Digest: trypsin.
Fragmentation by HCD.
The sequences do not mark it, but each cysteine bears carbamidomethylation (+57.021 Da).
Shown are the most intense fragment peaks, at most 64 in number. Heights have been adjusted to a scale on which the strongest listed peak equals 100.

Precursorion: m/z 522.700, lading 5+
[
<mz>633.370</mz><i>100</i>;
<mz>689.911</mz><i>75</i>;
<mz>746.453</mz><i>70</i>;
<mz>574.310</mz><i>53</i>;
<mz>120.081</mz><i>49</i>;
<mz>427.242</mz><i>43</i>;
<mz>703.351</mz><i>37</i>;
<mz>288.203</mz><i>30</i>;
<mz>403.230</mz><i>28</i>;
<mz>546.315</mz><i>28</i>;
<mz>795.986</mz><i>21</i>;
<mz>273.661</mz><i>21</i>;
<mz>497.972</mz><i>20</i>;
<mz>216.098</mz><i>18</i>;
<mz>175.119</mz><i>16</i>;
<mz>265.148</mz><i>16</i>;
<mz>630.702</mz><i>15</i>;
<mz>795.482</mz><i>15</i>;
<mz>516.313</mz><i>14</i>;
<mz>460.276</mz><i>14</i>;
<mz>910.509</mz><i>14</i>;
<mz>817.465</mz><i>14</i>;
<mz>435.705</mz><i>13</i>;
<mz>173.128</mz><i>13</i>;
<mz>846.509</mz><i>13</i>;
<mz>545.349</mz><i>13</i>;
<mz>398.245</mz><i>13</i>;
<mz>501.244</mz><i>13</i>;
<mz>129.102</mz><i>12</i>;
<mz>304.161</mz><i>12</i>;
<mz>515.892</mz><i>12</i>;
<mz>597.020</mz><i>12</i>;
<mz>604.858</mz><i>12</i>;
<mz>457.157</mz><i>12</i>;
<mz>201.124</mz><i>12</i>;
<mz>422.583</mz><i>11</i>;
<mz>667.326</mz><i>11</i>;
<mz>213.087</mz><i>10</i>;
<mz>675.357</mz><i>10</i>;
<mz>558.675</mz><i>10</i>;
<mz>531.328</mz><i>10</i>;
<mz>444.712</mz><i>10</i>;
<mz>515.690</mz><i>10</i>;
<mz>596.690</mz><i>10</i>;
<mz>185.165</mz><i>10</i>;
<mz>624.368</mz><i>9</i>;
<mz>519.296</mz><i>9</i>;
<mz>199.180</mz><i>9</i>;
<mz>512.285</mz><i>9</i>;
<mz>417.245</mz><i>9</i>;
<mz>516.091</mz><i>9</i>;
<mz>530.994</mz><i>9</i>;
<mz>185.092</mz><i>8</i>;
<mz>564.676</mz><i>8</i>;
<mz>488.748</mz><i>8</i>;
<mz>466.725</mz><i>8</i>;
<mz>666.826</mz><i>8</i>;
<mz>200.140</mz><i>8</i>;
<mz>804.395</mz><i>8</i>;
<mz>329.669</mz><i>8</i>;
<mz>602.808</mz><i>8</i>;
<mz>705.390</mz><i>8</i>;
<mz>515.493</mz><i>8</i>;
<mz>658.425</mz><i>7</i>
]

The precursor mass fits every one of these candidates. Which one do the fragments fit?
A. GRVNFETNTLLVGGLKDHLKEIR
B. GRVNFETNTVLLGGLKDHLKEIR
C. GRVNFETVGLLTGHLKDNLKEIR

(B)
Match counts for b and y ions: 19 for A, 22 for B and 11 for C.

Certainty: 90%
Assignments: [(175.12, "y1"), (288.20, "y2"), (417.25, "y3"), (658.43, "y5"), (795.48, "y6"), (398.25, "y6^2+"), (910.51, "y7"), (604.86, "y10^2+"), (633.37, "y11^2+"), (422.58, "y11^3+"), (689.91, "y12^2+"), (460.28, "y12^3+"), (746.45, "y13^2+"), (497.97, "y13^3+"), (795.99, "y14^2+"), (530.99, "y14^3+"), (846.51, "y15^2+"), (564.68, "y15^3+"), (427.24, "b4"), (574.31, "b5"), (703.35, "b6"), (804.40, "b7"), (624.37, "y11-18^2+"), (501.24, "b9-18^2+"), (546.32, "a5"), (675.36, "a6"), (519.30, "prec-17^5+"), (173.13, "int. TV-28"), (201.12, "int. TV"), (216.10, "int. TN"), (120.08, "imm. F"), (531.33, "y14^3+ isotope")]